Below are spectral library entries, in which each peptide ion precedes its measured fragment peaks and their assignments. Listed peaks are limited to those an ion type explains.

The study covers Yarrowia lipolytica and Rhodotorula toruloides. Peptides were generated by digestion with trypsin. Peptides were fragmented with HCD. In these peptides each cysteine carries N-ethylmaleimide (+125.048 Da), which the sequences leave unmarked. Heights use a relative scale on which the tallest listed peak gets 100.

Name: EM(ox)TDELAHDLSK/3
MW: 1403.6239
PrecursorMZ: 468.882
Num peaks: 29
110.0712 18 immonium H
129.1022 22 y_1-H2O
130.0863 13 y_1-NH3
147.1126 22 y_1
189.0875 9 int(TD-CO)
199.0722 9 int(TD-H2O)
213.0877 20 b_2-CH4SO
217.0824 19 int(TD)
234.1456 13 y_2
245.0782 15 int(DE)
259.0755 57 b_2-H2O
300.1617 20 y_5^2
335.6809 15 y_6^2
346.1254 20 int(TDE)
347.2306 14 y_3
360.1262 10 b_3-H2O
392.2247 22 y_7^2
447.7402 24 y_8-H2O^2
451.2323 6 int(ELAH)
456.7457 28 y_8^2
462.2587 22 y_4
514.2603 57 y_9^2
555.7789 41 y_10-H2O^2
564.7835 100 y_10^2
599.3187 34 y_5
670.3559 52 y_6
783.4410 25 y_7
912.4834 17 y_8
1027.5096 11 y_9
Posterior probability: 99%

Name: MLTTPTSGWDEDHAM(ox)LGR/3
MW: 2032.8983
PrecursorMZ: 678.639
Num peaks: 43
110.0703 3 immonium H
171.1119 3 int(LG)
175.1056 3 int(TT-CO)
185.0910 6 int(TT-H2O)
199.1069 2 int(TP)
203.1009 4 int(TT)
217.1355 38 a_2
232.1398 3 y_2
245.1307 18 b_2
328.1675 6 b_3-H2O
346.1783 6 b_3
429.2165 9 b_4-H2O
563.2959 4 y_5
563.5856 4 y_15^3
623.2661 3 y_10^2
636.3550 2 y_6-CH4SO
651.7771 4 y_11^2
663.2953 5 y_12-CH4SO^2
672.6404 7 precursor-H2O^3
672.9615 2 precursor-NH3^3
695.2977 12 y_12^2
700.3534 6 y_6
713.8182 3 y_13-CH4SO^2
736.8158 2 y_13-H2O^2
745.8217 11 y_13^2
762.3464 22 y_14-CH4SO^2
785.3361 8 y_14-H2O^2
794.3457 100 y_14^2
812.8694 5 y_15-CH4SO^2
815.3678 3 y_7
835.8675 3 y_15-H2O^2
844.8694 24 y_15^2
863.3898 4 y_16-CH4SO^2
886.3892 4 y_16-H2O^2
895.3934 27 y_16^2
944.4277 4 y_8
951.9333 3 y_17^2
1059.4503 8 y_9
1245.5474 3 y_10
1302.5524 4 y_11
1325.5886 2 y_12-CH4SO
1389.5906 4 y_12
1490.6433 3 y_13
Posterior probability: 99%

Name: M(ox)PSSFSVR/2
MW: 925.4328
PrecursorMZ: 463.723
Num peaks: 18
120.0798 15 immonium F
158.0917 5 y_1-NH3
175.1178 23 y_1
181.0964 15 b_2-CH4SO
217.0992 5 a_2
245.0942 14 b_2
274.1870 6 y_2
332.6768 10 y_6-H2O^2
361.2174 18 y_3
390.2040 17 y_7^2
431.7234 100 precursor-CH4SO^2
454.7179 20 precursor-H2O^2
455.2119 7 precursor-NH3^2
508.2864 13 y_4
595.3192 26 y_5
664.3405 12 y_6-H2O
682.3509 33 y_6
779.4031 30 y_7
Posterior probability: 99%

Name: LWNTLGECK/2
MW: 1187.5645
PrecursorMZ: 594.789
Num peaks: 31
129.1019 2 y_1-H2O
130.0864 1 y_1-NH3
147.1124 2 y_1
159.0915 7 immonium W
216.0968 2 int(NT)
272.1758 31 a_2
300.1709 28 b_2
301.1297 3 int(WN)
357.1580 1 y_2-H2O
375.1702 13 y_2
414.2135 4 b_3
436.2058 1 y_7-H2O^2
486.2004 2 y_3-H2O
497.2516 2 b_4-H2O
504.2145 2 y_3
515.2577 4 b_4
529.2415 1 y_8-H2O^2
529.7352 6 y_8-NH3^2
538.2488 3 y_8^2
543.2222 1 y_4-H2O
561.2343 21 y_4
585.7845 3 precursor-H2O^2
674.3180 14 y_5
757.3576 2 y_6-H2O
775.3662 21 y_6
871.3970 10 y_7-H2O
872.3819 12 y_7-NH3
889.4087 100 y_7
1057.4792 1 y_8-H2O
1058.4587 4 y_8-NH3
1075.4852 24 y_8
Posterior probability: 98%

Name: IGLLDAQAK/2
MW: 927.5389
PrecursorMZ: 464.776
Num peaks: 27
129.1011 2 y_1-H2O
143.1166 7 a_2
147.1115 2 y_1
171.1115 19 b_2
199.1792 7 int(LL-CO)
200.1017 1 int(AQ)
218.1486 5 y_2
227.1740 3 int(LL)
284.1956 18 b_3
315.1284 2 int(DAQ)
323.1813 1 y_6^2
328.1970 2 y_3-H2O
329.1810 2 y_3-NH3
346.2072 3 y_3
369.2849 3 a_4
379.7228 6 y_7^2
386.1655 2 int(DAQA)
397.2800 1 b_4
399.2228 2 int(GLLD)
417.2444 15 y_4
428.2126 2 int(LDAQ)
515.2440 1 y_5-NH3
532.2713 44 y_5
645.3553 57 y_6
758.4392 28 y_7
797.4485 1 y_8-H2O
815.4604 100 y_8
Posterior probability: 99%

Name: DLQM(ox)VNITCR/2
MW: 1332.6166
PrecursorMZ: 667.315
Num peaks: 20
175.1174 13 y_1
201.1221 84 a_2
229.1166 22 b_2
276.1006 12 int(QM(ox))
357.1762 24 b_3
403.1735 14 y_2
504.2192 84 b_4
544.2550 69 y_8-H2O^2
553.2612 33 y_8^2
575.2820 7 a_5
585.2729 7 b_5-H2O
603.2747 6 b_5
617.3084 27 y_4
635.3156 37 precursor-CH4SO^2
731.3506 100 y_5
830.4183 84 b_7
913.4585 39 b_8-H2O
977.4538 89 y_7
1041.5101 10 y_8-CH4SO
1088.5001 17 y_8-NH3
Posterior probability: 99%